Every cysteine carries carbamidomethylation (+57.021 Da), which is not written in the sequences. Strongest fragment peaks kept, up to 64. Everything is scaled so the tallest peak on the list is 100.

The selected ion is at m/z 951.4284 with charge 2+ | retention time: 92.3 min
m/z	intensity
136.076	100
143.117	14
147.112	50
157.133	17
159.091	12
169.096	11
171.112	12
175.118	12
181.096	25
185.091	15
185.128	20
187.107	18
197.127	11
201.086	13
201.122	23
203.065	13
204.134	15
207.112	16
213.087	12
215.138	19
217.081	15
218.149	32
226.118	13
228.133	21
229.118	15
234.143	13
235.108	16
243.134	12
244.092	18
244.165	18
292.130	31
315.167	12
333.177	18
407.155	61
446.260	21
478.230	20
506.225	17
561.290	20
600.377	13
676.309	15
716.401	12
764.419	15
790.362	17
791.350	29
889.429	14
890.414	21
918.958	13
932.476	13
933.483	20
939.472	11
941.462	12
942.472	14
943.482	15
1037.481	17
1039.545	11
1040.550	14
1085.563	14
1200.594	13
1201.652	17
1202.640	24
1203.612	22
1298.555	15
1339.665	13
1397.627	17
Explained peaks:
- y1, 147.11
- y2, 218.15
- y3, 333.18
- y4, 446.26
- y5, 561.29
- y6, 676.31
- y7, 790.36
- y8, 889.43
- b2, 292.13
- b3, 407.16
- b4, 506.23
- y2-NH3, 201.12
- y3-H2O, 315.17
- a4, 478.23
- immonium Y, 136.08
What it could be:
1) YQDVVCTFVNDDLN[Deamidated]AK, 0.99
Molecular formula: C82H124N20O30S
Calculated monoisotopic mass: 1900.8513 Da
Precursor mass error: -4.8 ppm
Intensity explained: 37%
Bonds covered: 11 of 15
Residues whose order the peaks leave open: Y1-Q2, V5-F8

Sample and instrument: The digest was prepared with trypsin. Note that the data were acquired on Q Exactive Plus with HCD fragmentation.